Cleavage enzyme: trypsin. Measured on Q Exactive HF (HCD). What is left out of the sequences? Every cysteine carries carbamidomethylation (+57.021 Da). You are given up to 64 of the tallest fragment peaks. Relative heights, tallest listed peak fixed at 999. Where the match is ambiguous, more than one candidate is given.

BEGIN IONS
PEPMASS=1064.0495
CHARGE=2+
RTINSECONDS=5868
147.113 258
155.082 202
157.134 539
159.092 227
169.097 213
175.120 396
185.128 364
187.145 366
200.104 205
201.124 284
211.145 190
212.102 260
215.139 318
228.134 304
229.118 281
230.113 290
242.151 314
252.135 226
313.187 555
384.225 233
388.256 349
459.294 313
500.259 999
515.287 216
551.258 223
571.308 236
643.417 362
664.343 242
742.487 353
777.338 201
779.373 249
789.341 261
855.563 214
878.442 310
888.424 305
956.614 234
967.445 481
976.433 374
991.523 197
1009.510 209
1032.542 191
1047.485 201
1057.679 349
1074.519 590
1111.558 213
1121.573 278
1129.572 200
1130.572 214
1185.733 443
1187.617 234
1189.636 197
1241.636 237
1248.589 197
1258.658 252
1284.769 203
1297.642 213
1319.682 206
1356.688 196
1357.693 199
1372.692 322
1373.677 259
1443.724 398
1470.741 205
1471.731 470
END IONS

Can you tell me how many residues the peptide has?
22 amino acid residues.

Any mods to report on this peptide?
Yes, this peptide has deamidation on N17.

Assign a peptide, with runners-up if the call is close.
LSAVEAIANAISVVSSN[Deamidated]GPGNR
ID confidence: 0.90
Competing matches: n/a

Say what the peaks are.
175.12,y1
201.12,b2
212.10,int. GPG
500.26,y5
571.31,b6
789.34,y8
888.42,y9
1074.52,y11
1187.62,y12
1241.64,y13-NH3
1258.66,y13
1372.69,y14
1443.72,y15

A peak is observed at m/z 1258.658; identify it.
The signal at m/z 1258.658 corresponds to y13, namely the last 13 residues (AISVVSSNGPGNR), charge 1+.